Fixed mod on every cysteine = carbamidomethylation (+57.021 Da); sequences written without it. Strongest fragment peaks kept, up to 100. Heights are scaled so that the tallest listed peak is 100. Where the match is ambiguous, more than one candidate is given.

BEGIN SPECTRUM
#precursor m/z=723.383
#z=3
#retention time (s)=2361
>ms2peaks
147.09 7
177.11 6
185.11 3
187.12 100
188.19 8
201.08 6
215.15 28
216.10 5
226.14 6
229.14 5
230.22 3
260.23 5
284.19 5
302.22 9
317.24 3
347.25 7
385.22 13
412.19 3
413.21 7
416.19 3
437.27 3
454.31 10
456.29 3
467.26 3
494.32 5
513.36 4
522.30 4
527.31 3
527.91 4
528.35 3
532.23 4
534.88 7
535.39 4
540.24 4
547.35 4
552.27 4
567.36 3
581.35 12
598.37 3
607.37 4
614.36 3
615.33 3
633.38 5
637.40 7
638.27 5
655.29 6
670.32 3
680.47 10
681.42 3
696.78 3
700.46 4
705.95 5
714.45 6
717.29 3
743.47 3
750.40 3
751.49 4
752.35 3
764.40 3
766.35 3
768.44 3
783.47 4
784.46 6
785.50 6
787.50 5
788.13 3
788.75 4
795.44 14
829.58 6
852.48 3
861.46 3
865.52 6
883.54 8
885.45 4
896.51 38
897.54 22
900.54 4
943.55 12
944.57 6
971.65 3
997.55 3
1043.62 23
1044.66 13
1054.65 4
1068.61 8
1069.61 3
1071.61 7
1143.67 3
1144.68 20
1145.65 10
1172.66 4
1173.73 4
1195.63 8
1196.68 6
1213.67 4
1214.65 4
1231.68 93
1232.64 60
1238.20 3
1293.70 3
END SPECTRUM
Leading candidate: QPGFPQIDITQNNNDLIIK
Chance of being right: 99%
Alternative assignments: none
Chemical formula: C96H154N26O31
Matched intensity: 21%
Backbone bonds with an ion: 12 of 18
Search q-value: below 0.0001
Protein: Aminopeptidase (Nmar_0957, A9A2E2)
Organism: Nitrosopumilus maritimus
Precursor neutral mass: 2167.127 Da
Residues whose order the peaks leave open: Q1-P2, G3-P5, N13-L16
Fragment matches: {"147.09": "y1", "260.23": "y2", "187.12": "y3²⁺", "829.58": "y7", "943.55": "y8", "1071.61": "y9", "1172.66": "y10", "226.14": "b2", "527.31": "b5", "655.29": "b6", "768.44": "b7", "883.54": "b8", "944.57": "y8 iso1", "1173.73": "y10 iso1"}

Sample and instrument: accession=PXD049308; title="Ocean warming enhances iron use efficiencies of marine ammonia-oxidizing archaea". This one is from Nitrosopumilus maritimus SCM1. The study asks how growth temperature and iron availability interact to shape iron requirements and iron use efficiency in the marine ammonia-oxidizing archaeon Nitrosopumilus maritimus SCM1. Cultures were grown at 23, 27 and 32 °C under low-iron (250 nM) and high-iron (1.25 µM) conditions, and whole-cell proteomes were compared. Conditions of this sample: strain: SCM1; material: whole cells; medium: trace metal clean medium with 1 mM ammonia. enzyme=trypsin. Acquired on Orbitrap Fusion. Low-resolution MS/MS; allow 0.5 m/z on fragment masses.